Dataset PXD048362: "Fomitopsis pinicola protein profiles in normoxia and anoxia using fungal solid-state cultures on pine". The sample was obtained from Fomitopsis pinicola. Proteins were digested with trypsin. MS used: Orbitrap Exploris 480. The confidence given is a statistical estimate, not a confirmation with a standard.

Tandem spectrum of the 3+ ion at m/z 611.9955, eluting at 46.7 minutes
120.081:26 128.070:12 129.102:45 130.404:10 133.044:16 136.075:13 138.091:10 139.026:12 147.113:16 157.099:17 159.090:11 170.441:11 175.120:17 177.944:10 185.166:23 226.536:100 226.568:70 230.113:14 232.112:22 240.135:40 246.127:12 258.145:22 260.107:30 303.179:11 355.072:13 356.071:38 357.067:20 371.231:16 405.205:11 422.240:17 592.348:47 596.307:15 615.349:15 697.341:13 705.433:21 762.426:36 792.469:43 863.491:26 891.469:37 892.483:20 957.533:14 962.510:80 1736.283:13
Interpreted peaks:
592.348,y5
129.102,y1-H2O
792.469,y7
240.135,b2-H2O
120.081,imm(F)
863.491,y8
258.145,b2
705.433,y6
422.240,y3
147.113,y1
371.231,b3
596.307,b5-H2O
697.341,b6-H2O
138.091,y2²⁺
Proposed sequence: EKINETQQASLGLFQK - 99%
Mods: none; Theoretical neutral mass: 1832.9632 Da; Error: +0.8 ppm; Bonds covered: 9 of 15; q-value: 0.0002
Probably co-isolated: VC(cam)AEFAQLGAR/2 at m/z 611.31, with y1 175.120, b2 260.107, y3 303.179, y7 762.426, y8 891.469, y9 962.510